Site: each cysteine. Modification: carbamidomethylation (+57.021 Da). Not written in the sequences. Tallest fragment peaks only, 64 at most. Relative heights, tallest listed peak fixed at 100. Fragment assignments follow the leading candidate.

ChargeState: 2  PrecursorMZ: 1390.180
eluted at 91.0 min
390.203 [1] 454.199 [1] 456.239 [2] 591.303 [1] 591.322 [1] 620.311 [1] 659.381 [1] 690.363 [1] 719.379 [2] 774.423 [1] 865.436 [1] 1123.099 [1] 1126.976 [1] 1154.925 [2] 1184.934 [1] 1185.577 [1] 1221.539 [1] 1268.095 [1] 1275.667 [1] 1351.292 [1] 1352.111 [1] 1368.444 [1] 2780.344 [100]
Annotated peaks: 390.203 [y3]; 659.381 [y6]; 456.239 [b4]; 865.436 [b7]; 1268.095 [y23-NH3^2]
Match: NLDLYVFGVGDDVNQEDINGLVSQR 60%

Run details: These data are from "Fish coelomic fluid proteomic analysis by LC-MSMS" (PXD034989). The digest was prepared with trypsin. Data acquired on timsTOF Pro.